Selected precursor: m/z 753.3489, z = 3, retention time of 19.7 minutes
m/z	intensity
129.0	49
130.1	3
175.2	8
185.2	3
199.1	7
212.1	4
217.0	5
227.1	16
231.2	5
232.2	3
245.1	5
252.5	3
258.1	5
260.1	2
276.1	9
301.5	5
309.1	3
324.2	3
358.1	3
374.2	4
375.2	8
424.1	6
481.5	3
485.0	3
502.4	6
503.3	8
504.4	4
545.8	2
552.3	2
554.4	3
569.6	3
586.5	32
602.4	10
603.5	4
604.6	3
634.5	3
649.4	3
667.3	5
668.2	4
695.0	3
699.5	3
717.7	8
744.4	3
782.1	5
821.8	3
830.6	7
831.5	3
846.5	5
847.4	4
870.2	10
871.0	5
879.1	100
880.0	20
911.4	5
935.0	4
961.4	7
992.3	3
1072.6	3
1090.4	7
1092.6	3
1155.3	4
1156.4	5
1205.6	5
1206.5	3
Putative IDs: {"KFPEPPNNEDEDEDVKAER": "high"}
Modifications: none
Error: +5.0 ppm
Share of listed intensity explained: 45%
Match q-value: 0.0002
Measured neutral mass: 2257.025 Da
Order not shown by the fragments: K1-F2, P3-E4, N7-E9, E13-D14, A17-E18
Interpreted peaks:
ion	m/z
y1	175.2
b2	276.1
y3	375.2
b4	502.4
y4	503.3
y9++	545.8
y15+++	586.5
y5	602.4
b11++	649.4
y13++	782.1
y7	846.5
y15++	879.1
y8	961.4
y9	1090.4
y10	1205.6
y10 isotope	1206.5

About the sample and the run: Species sampled: Sus scrofa domesticus. Sample conditions: strain: Yorkshire; material: seminal plasma extracellular vesicles; extract: ultracentrifugation-isolated vesicles, urea lysis, FASP trypsin digest. Proteins were proteolysed with trypsin. The instrument was Orbitrap Fusion, and the fragmentation method was HCD. Expect fragment mass errors of up to 0.5 m/z.